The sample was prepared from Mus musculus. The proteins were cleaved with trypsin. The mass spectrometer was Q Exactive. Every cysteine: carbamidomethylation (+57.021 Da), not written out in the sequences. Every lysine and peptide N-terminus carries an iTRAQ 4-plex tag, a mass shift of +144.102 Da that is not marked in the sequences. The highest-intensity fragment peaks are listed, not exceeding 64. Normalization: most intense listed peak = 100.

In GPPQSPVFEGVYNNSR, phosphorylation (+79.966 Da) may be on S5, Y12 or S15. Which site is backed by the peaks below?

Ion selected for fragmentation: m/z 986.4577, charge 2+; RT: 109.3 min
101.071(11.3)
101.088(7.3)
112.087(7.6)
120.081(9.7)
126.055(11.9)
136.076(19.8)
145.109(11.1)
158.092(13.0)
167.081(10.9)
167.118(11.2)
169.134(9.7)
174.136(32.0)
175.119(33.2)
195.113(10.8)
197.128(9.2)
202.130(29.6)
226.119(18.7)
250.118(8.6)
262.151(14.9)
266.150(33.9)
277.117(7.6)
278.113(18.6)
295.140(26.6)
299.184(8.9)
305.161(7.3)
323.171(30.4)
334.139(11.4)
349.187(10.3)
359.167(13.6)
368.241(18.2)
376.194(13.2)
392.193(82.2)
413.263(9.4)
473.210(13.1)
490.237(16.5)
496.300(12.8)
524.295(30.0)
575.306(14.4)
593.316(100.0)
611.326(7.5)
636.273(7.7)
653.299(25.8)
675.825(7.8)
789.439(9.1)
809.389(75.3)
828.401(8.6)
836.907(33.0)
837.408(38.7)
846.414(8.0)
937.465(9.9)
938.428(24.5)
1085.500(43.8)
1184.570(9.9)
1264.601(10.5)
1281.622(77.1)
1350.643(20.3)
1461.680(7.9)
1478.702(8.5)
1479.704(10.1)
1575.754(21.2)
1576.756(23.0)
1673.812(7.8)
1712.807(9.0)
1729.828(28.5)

site: S5 | peptide: GPPQS[Phospho]PVFEGVYNNSR. Agreement with y7 at 809.389, y9 at 1085.500 and y11 at 1281.622 is found for S5 but not for Y12. Localization to S5 is in line with y7 at 809.389, y9 at 1085.500 and y11 at 1281.622; localization to S15 is not.

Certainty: very strong, 99%
Peak assignments: 593.316 -> b5-98, 1281.622 -> y11, 809.389 -> y7, 1085.500 -> y9, 837.408 -> y15-98(2+) isotope, 175.119 -> y1, 836.907 -> y15-98(2+), 174.136 -> a1, 323.171 -> internal PPQ, 524.295 -> b4, 202.130 -> b1, 653.299 -> y5, 938.428 -> y8, 1576.756 -> y14-98 isotope, 1575.754 -> y14-98, 1350.643 -> y12-98, 136.076 -> imm. Y, 226.119 -> internal PQ, 278.113 -> internal YN, 368.241 -> a3, 490.237 -> y4, 262.151 -> y2, 359.167 -> y3-17, 376.194 -> y3, 473.210 -> y4-17, 158.092 -> y1-17, 496.300 -> a4, 334.139 -> internal FEG, 101.071 -> imm. Q, 167.118 -> internal PP-28, 145.109 -> tag ion, 195.113 -> internal PP, 1264.601 -> y11-17, 1479.704 -> y13-98 isotope, 937.465 -> precursor-98(2+), 1184.570 -> y10, 169.134 -> internal PV-28, 120.081 -> imm. F, 197.128 -> internal PV, 789.439 -> b7-98, 299.184 -> b2, 250.118 -> internal YN-28, 1478.702 -> y13-98, 675.825 -> y12-98(2+), 636.273 -> y5-17, 112.087 -> imm. R-17, 277.117 -> internal FE